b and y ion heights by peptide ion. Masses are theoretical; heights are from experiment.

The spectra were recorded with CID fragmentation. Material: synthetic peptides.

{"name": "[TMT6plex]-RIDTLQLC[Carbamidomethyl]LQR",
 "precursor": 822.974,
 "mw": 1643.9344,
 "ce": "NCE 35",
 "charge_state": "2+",
 "msms": [
  {"mass_to_charge": 345.192, "ab": 2, "ann": "y5 2+"},
  {"mass_to_charge": 386.271, "ab": 13, "ann": "b1"},
  {"mass_to_charge": 416.262, "ab": 2, "ann": "y3"},
  {"mass_to_charge": 478.790, "ab": 2, "ann": "b6 2+"},
  {"mass_to_charge": 499.355, "ab": 4, "ann": "b2"},
  {"mass_to_charge": 516.287, "ab": 8, "ann": "y8 2+"},
  {"mass_to_charge": 535.332, "ab": 2, "ann": "b7 2+"},
  {"mass_to_charge": 576.292, "ab": 4, "ann": "y4"},
  {"mass_to_charge": 614.382, "ab": 89, "ann": "b3"},
  {"mass_to_charge": 615.347, "ab": 21, "ann": "b8 2+"},
  {"mass_to_charge": 671.889, "ab": 5, "ann": "b9 2+"},
  {"mass_to_charge": 689.376, "ab": 6, "ann": "y5"},
  {"mass_to_charge": 715.430, "ab": 3, "ann": "b4"},
  {"mass_to_charge": 735.919, "ab": 22, "ann": "b10 2+"},
  {"mass_to_charge": 828.514, "ab": 1, "ann": "b5"},
  {"mass_to_charge": 930.519, "ab": 8, "ann": "y7"},
  {"mass_to_charge": 956.573, "ab": 7, "ann": "b6"},
  {"mass_to_charge": 1031.567, "ab": 100, "ann": "y8"},
  {"mass_to_charge": 1069.657, "ab": 4, "ann": "b7"},
  {"mass_to_charge": 1146.594, "ab": 9, "ann": "y9"},
  {"mass_to_charge": 1229.687, "ab": 4, "ann": "b8"},
  {"mass_to_charge": 1259.678, "ab": 17, "ann": "y10"},
  {"mass_to_charge": 1342.771, "ab": 3, "ann": "b9"},
  {"mass_to_charge": 1470.830, "ab": 19, "ann": "b10"}
]}

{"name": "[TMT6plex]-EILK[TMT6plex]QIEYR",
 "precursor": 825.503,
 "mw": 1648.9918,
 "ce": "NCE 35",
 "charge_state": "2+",
 "msms": [
  {"mass_to_charge": 338.182, "ab": 71, "ann": "y2"},
  {"mass_to_charge": 359.213, "ab": 22, "ann": "b1"},
  {"mass_to_charge": 467.225, "ab": 6, "ann": "y3"},
  {"mass_to_charge": 471.823, "ab": 4, "ann": "b4 2+"},
  {"mass_to_charge": 472.297, "ab": 22, "ann": "b2"},
  {"mass_to_charge": 533.316, "ab": 4, "ann": "y6 2+"},
  {"mass_to_charge": 535.852, "ab": 21, "ann": "b5 2+"},
  {"mass_to_charge": 580.309, "ab": 7, "ann": "y4"},
  {"mass_to_charge": 585.381, "ab": 16, "ann": "b3"},
  {"mass_to_charge": 589.858, "ab": 6, "ann": "y7 2+"},
  {"mass_to_charge": 592.394, "ab": 18, "ann": "b6 2+"},
  {"mass_to_charge": 646.400, "ab": 60, "ann": "y8 2+"},
  {"mass_to_charge": 656.916, "ab": 37, "ann": "b7 2+"},
  {"mass_to_charge": 708.367, "ab": 15, "ann": "y5"},
  {"mass_to_charge": 738.447, "ab": 34, "ann": "b8 2+"},
  {"mass_to_charge": 942.639, "ab": 18, "ann": "b4"},
  {"mass_to_charge": 1065.625, "ab": 22, "ann": "y6"},
  {"mass_to_charge": 1070.697, "ab": 19, "ann": "b5"},
  {"mass_to_charge": 1178.709, "ab": 23, "ann": "y7"},
  {"mass_to_charge": 1183.781, "ab": 19, "ann": "b6"},
  {"mass_to_charge": 1291.794, "ab": 22, "ann": "y8"},
  {"mass_to_charge": 1312.824, "ab": 100, "ann": "b7"},
  {"mass_to_charge": 1475.887, "ab": 24, "ann": "b8"}
]}

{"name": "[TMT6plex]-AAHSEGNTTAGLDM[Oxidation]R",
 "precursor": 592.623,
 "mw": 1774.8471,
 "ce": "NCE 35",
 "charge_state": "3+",
 "msms": [
  {"mass_to_charge": 175.119, "ab": 2, "ann": "y1"},
  {"mass_to_charge": 255.155, "ab": 7, "ann": "b3 2+"},
  {"mass_to_charge": 275.636, "ab": 3, "ann": "y4 2+"},
  {"mass_to_charge": 298.671, "ab": 15, "ann": "b4 2+"},
  {"mass_to_charge": 304.147, "ab": 2, "ann": "y5 2+"},
  {"mass_to_charge": 322.154, "ab": 56, "ann": "y2"},
  {"mass_to_charge": 339.666, "ab": 3, "ann": "y6 2+"},
  {"mass_to_charge": 363.193, "ab": 28, "ann": "b5 2+"},
  {"mass_to_charge": 372.244, "ab": 8, "ann": "b2"},
  {"mass_to_charge": 390.189, "ab": 2, "ann": "y7 2+"},
  {"mass_to_charge": 391.703, "ab": 18, "ann": "b6 2+"},
  {"mass_to_charge": 437.181, "ab": 15, "ann": "y3"},
  {"mass_to_charge": 440.713, "ab": 3, "ann": "y8 2+"},
  {"mass_to_charge": 448.725, "ab": 69, "ann": "b7 2+"},
  {"mass_to_charge": 497.735, "ab": 2, "ann": "y9 2+"},
  {"mass_to_charge": 499.249, "ab": 56, "ann": "b8 2+"},
  {"mass_to_charge": 509.303, "ab": 39, "ann": "b3"},
  {"mass_to_charge": 526.245, "ab": 5, "ann": "y10 2+"},
  {"mass_to_charge": 550.265, "ab": 33, "ann": "y4"},
  {"mass_to_charge": 585.291, "ab": 25, "ann": "b10 2+"},
  {"mass_to_charge": 596.335, "ab": 2, "ann": "b4"},
  {"mass_to_charge": 607.287, "ab": 79, "ann": "y5"},
  {"mass_to_charge": 613.802, "ab": 36, "ann": "b11 2+"},
  {"mass_to_charge": 634.283, "ab": 10, "ann": "y12 2+"},
  {"mass_to_charge": 670.344, "ab": 15, "ann": "b12 2+"},
  {"mass_to_charge": 678.324, "ab": 67, "ann": "y6"},
  {"mass_to_charge": 725.378, "ab": 7, "ann": "b5"},
  {"mass_to_charge": 727.857, "ab": 100, "ann": "b13 2+"},
  {"mass_to_charge": 779.372, "ab": 59, "ann": "y7"},
  {"mass_to_charge": 782.399, "ab": 7, "ann": "b6"},
  {"mass_to_charge": 801.375, "ab": 8, "ann": "b14 2+"},
  {"mass_to_charge": 880.419, "ab": 23, "ann": "y8"},
  {"mass_to_charge": 896.442, "ab": 7, "ann": "b7"},
  {"mass_to_charge": 994.462, "ab": 7, "ann": "y9"},
  {"mass_to_charge": 997.490, "ab": 2, "ann": "b8"},
  {"mass_to_charge": 1051.484, "ab": 16, "ann": "y10"},
  {"mass_to_charge": 1180.526, "ab": 2, "ann": "y11"}
]}

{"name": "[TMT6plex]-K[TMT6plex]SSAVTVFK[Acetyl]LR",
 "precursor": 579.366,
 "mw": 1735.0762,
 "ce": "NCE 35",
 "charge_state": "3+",
 "msms": [
  {"mass_to_charge": 175.119, "ab": 11, "ann": "y1"},
  {"mass_to_charge": 229.658, "ab": 2, "ann": "y3 2+"},
  {"mass_to_charge": 288.203, "ab": 6, "ann": "y2"},
  {"mass_to_charge": 294.218, "ab": 11, "ann": "b1 2+"},
  {"mass_to_charge": 303.192, "ab": 2, "ann": "y4 2+"},
  {"mass_to_charge": 337.734, "ab": 14, "ann": "b2 2+"},
  {"mass_to_charge": 352.726, "ab": 1, "ann": "y5 2+"},
  {"mass_to_charge": 381.250, "ab": 60, "ann": "b3 2+"},
  {"mass_to_charge": 403.250, "ab": 53, "ann": "y6 2+"},
  {"mass_to_charge": 416.768, "ab": 90, "ann": "b4 2+"},
  {"mass_to_charge": 452.784, "ab": 40, "ann": "y7 2+"},
  {"mass_to_charge": 458.309, "ab": 14, "ann": "y3"},
  {"mass_to_charge": 466.302, "ab": 95, "ann": "b5 2+"},
  {"mass_to_charge": 488.303, "ab": 1, "ann": "y8 2+"},
  {"mass_to_charge": 516.826, "ab": 100, "ann": "b6 2+"},
  {"mass_to_charge": 531.819, "ab": 3, "ann": "y9 2+"},
  {"mass_to_charge": 566.361, "ab": 69, "ann": "b7 2+"},
  {"mass_to_charge": 575.335, "ab": 2, "ann": "y10 2+"},
  {"mass_to_charge": 587.428, "ab": 6, "ann": "b1"},
  {"mass_to_charge": 605.377, "ab": 34, "ann": "y4"},
  {"mass_to_charge": 639.895, "ab": 61, "ann": "b8 2+"},
  {"mass_to_charge": 674.460, "ab": 1, "ann": "b2"},
  {"mass_to_charge": 704.445, "ab": 33, "ann": "y5"},
  {"mass_to_charge": 724.948, "ab": 33, "ann": "b9 2+"},
  {"mass_to_charge": 761.492, "ab": 3, "ann": "b3"},
  {"mass_to_charge": 781.490, "ab": 37, "ann": "b10 2+"},
  {"mass_to_charge": 805.493, "ab": 58, "ann": "y6"},
  {"mass_to_charge": 832.529, "ab": 7, "ann": "b4"},
  {"mass_to_charge": 904.561, "ab": 18, "ann": "y7"},
  {"mass_to_charge": 931.598, "ab": 7, "ann": "b5"},
  {"mass_to_charge": 975.599, "ab": 13, "ann": "y8"},
  {"mass_to_charge": 1032.645, "ab": 3, "ann": "b6"},
  {"mass_to_charge": 1062.631, "ab": 5, "ann": "y9"},
  {"mass_to_charge": 1131.714, "ab": 1, "ann": "b7"},
  {"mass_to_charge": 1149.663, "ab": 12, "ann": "y10"},
  {"mass_to_charge": 1278.782, "ab": 2, "ann": "b8"}
]}

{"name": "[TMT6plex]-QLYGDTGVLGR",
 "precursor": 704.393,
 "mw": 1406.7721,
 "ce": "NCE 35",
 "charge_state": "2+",
 "msms": [
  {"mass_to_charge": 345.224, "ab": 2, "ann": "y3"},
  {"mass_to_charge": 358.229, "ab": 17, "ann": "b1"},
  {"mass_to_charge": 359.198, "ab": 2, "ann": "y7 2+"},
  {"mass_to_charge": 444.293, "ab": 1, "ann": "y4"},
  {"mass_to_charge": 471.313, "ab": 12, "ann": "b2"},
  {"mass_to_charge": 501.314, "ab": 2, "ann": "y5"},
  {"mass_to_charge": 602.362, "ab": 100, "ann": "y6"},
  {"mass_to_charge": 634.376, "ab": 10, "ann": "b3"},
  {"mass_to_charge": 691.398, "ab": 2, "ann": "b4"},
  {"mass_to_charge": 717.389, "ab": 1, "ann": "y7"},
  {"mass_to_charge": 774.410, "ab": 12, "ann": "y8"},
  {"mass_to_charge": 806.425, "ab": 82, "ann": "b5"},
  {"mass_to_charge": 907.472, "ab": 2, "ann": "b6"},
  {"mass_to_charge": 937.474, "ab": 16, "ann": "y9"},
  {"mass_to_charge": 964.494, "ab": 6, "ann": "b7"},
  {"mass_to_charge": 1050.558, "ab": 17, "ann": "y10"},
  {"mass_to_charge": 1063.562, "ab": 10, "ann": "b8"},
  {"mass_to_charge": 1176.646, "ab": 5, "ann": "b9"},
  {"mass_to_charge": 1233.668, "ab": 4, "ann": "b10"}
]}

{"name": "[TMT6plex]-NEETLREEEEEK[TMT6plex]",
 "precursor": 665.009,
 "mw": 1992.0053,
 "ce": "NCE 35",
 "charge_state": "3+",
 "msms": [
  {"mass_to_charge": 253.163, "ab": 3, "ann": "y2 2+"},
  {"mass_to_charge": 344.213, "ab": 14, "ann": "b1"},
  {"mass_to_charge": 376.276, "ab": 50, "ann": "y1"},
  {"mass_to_charge": 382.205, "ab": 2, "ann": "y4 2+"},
  {"mass_to_charge": 446.727, "ab": 2, "ann": "y5 2+"},
  {"mass_to_charge": 473.256, "ab": 45, "ann": "b2"},
  {"mass_to_charge": 486.769, "ab": 51, "ann": "b6 2+"},
  {"mass_to_charge": 505.318, "ab": 64, "ann": "y2"},
  {"mass_to_charge": 511.248, "ab": 1, "ann": "y6 2+"},
  {"mass_to_charge": 551.291, "ab": 23, "ann": "b7 2+"},
  {"mass_to_charge": 589.299, "ab": 11, "ann": "y7 2+"},
  {"mass_to_charge": 602.298, "ab": 80, "ann": "b3"},
  {"mass_to_charge": 615.812, "ab": 58, "ann": "b8 2+"},
  {"mass_to_charge": 634.361, "ab": 67, "ann": "y3"},
  {"mass_to_charge": 645.841, "ab": 15, "ann": "y8 2+"},
  {"mass_to_charge": 680.333, "ab": 62, "ann": "b9 2+"},
  {"mass_to_charge": 696.364, "ab": 100, "ann": "y9 2+"},
  {"mass_to_charge": 703.346, "ab": 35, "ann": "b4"},
  {"mass_to_charge": 744.854, "ab": 92, "ann": "b10 2+"},
  {"mass_to_charge": 760.886, "ab": 36, "ann": "y10 2+"},
  {"mass_to_charge": 763.404, "ab": 63, "ann": "y4"},
  {"mass_to_charge": 809.376, "ab": 55, "ann": "b11 2+"},
  {"mass_to_charge": 816.430, "ab": 37, "ann": "b5"},
  {"mass_to_charge": 825.407, "ab": 32, "ann": "y11 2+"},
  {"mass_to_charge": 892.446, "ab": 24, "ann": "y5"},
  {"mass_to_charge": 972.531, "ab": 2, "ann": "b6"},
  {"mass_to_charge": 1021.489, "ab": 24, "ann": "y6"},
  {"mass_to_charge": 1101.574, "ab": 2, "ann": "b7"},
  {"mass_to_charge": 1230.616, "ab": 2, "ann": "b8"},
  {"mass_to_charge": 1359.659, "ab": 2, "ann": "b9"},
  {"mass_to_charge": 1488.702, "ab": 2, "ann": "b10"},
  {"mass_to_charge": 1617.744, "ab": 1, "ann": "b11"}
]}

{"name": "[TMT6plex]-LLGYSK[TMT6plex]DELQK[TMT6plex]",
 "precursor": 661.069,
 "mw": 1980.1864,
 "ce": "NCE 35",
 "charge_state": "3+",
 "msms": [
  {"mass_to_charge": 343.254, "ab": 21, "ann": "b1"},
  {"mass_to_charge": 376.276, "ab": 14, "ann": "y1"},
  {"mass_to_charge": 456.338, "ab": 16, "ann": "b2"},
  {"mass_to_charge": 504.334, "ab": 11, "ann": "y2"},
  {"mass_to_charge": 513.360, "ab": 7, "ann": "b3"},
  {"mass_to_charge": 560.860, "ab": 7, "ann": "b6 2+"},
  {"mass_to_charge": 609.877, "ab": 10, "ann": "y6 2+"},
  {"mass_to_charge": 617.418, "ab": 23, "ann": "y3"},
  {"mass_to_charge": 618.374, "ab": 100, "ann": "b7 2+"},
  {"mass_to_charge": 653.393, "ab": 7, "ann": "y7 2+"},
  {"mass_to_charge": 676.423, "ab": 5, "ann": "b4"},
  {"mass_to_charge": 682.895, "ab": 39, "ann": "b8 2+"},
  {"mass_to_charge": 734.924, "ab": 11, "ann": "y8 2+"},
  {"mass_to_charge": 739.437, "ab": 9, "ann": "b9 2+"},
  {"mass_to_charge": 746.461, "ab": 40, "ann": "y4"},
  {"mass_to_charge": 763.455, "ab": 35, "ann": "b5"},
  {"mass_to_charge": 803.466, "ab": 26, "ann": "b10 2+"},
  {"mass_to_charge": 819.977, "ab": 76, "ann": "y10 2+"},
  {"mass_to_charge": 861.488, "ab": 7, "ann": "y5"},
  {"mass_to_charge": 1235.740, "ab": 2, "ann": "b7"}
]}

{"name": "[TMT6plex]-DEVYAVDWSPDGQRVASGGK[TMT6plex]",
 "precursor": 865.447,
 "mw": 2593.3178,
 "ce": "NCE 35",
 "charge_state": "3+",
 "msms": [
  {"mass_to_charge": 345.197, "ab": 8, "ann": "b1"},
  {"mass_to_charge": 376.276, "ab": 2, "ann": "y1"},
  {"mass_to_charge": 433.297, "ab": 2, "ann": "y2"},
  {"mass_to_charge": 452.282, "ab": 1, "ann": "y7 2+"},
  {"mass_to_charge": 474.240, "ab": 13, "ann": "b2"},
  {"mass_to_charge": 490.319, "ab": 4, "ann": "y3"},
  {"mass_to_charge": 544.822, "ab": 77, "ann": "y9 2+"},
  {"mass_to_charge": 573.308, "ab": 11, "ann": "b3"},
  {"mass_to_charge": 577.351, "ab": 7, "ann": "y4"},
  {"mass_to_charge": 602.336, "ab": 1, "ann": "y10 2+"},
  {"mass_to_charge": 648.388, "ab": 11, "ann": "y5"},
  {"mass_to_charge": 650.862, "ab": 11, "ann": "y11 2+"},
  {"mass_to_charge": 694.378, "ab": 5, "ann": "y12 2+"},
  {"mass_to_charge": 736.371, "ab": 13, "ann": "b4"},
  {"mass_to_charge": 747.456, "ab": 9, "ann": "y6"},
  {"mass_to_charge": 787.418, "ab": 100, "ann": "y13 2+"},
  {"mass_to_charge": 807.409, "ab": 15, "ann": "b5"},
  {"mass_to_charge": 844.931, "ab": 6, "ann": "y14 2+"},
  {"mass_to_charge": 894.466, "ab": 7, "ann": "y15 2+"},
  {"mass_to_charge": 906.477, "ab": 14, "ann": "b6"},
  {"mass_to_charge": 924.442, "ab": 5, "ann": "b14 2+"},
  {"mass_to_charge": 929.984, "ab": 7, "ann": "y16 2+"},
  {"mass_to_charge": 973.976, "ab": 1, "ann": "b15 2+"},
  {"mass_to_charge": 1009.495, "ab": 2, "ann": "b16 2+"},
  {"mass_to_charge": 1011.516, "ab": 13, "ann": "y17 2+"},
  {"mass_to_charge": 1021.504, "ab": 69, "ann": "b7"},
  {"mass_to_charge": 1053.010, "ab": 1, "ann": "b17 2+"},
  {"mass_to_charge": 1061.050, "ab": 14, "ann": "y18 2+"},
  {"mass_to_charge": 1081.521, "ab": 1, "ann": "b18 2+"},
  {"mass_to_charge": 1088.637, "ab": 6, "ann": "y9"},
  {"mass_to_charge": 1110.032, "ab": 1, "ann": "b19 2+"},
  {"mass_to_charge": 1125.571, "ab": 7, "ann": "y19 2+"},
  {"mass_to_charge": 1207.583, "ab": 5, "ann": "b8"},
  {"mass_to_charge": 1294.615, "ab": 7, "ann": "b9"},
  {"mass_to_charge": 1300.717, "ab": 3, "ann": "y11"},
  {"mass_to_charge": 1387.749, "ab": 1, "ann": "y12"},
  {"mass_to_charge": 1506.695, "ab": 15, "ann": "b11"},
  {"mass_to_charge": 1573.828, "ab": 2, "ann": "y13"}
]}